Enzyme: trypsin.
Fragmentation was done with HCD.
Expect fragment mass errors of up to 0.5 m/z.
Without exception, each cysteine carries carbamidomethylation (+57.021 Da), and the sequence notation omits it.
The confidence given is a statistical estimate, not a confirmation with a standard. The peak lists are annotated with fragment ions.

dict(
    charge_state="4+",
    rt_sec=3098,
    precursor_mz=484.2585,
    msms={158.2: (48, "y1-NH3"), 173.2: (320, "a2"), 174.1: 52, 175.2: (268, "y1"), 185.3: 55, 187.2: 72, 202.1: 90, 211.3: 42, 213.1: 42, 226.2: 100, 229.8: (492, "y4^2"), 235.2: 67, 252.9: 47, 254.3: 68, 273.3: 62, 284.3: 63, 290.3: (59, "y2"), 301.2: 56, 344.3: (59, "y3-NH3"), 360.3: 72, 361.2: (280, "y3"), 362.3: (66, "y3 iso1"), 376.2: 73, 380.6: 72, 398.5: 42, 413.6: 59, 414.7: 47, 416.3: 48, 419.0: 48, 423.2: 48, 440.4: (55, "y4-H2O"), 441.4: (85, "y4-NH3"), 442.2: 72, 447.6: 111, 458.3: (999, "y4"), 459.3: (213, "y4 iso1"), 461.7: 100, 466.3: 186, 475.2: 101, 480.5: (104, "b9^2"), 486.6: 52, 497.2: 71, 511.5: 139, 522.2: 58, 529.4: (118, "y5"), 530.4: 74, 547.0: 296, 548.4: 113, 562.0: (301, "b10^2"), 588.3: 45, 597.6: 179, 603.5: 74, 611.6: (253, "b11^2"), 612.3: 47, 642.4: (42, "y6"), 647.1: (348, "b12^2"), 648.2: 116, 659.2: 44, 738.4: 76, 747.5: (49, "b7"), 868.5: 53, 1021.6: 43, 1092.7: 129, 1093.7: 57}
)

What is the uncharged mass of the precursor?
Using (m/z − 1.00728) × 4, the mass is 1933.005 Da.

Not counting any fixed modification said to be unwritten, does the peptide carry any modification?
Negative.

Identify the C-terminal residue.
Arginine, symbol R.

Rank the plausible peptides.
1. SLPKPSHPDYVALAPADR [0.99]

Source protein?
Exopolyphosphatase (DR_A0185, Q9RYW9), residues 422 to 439.

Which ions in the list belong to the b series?
b7, b9, b10, b11 and b12.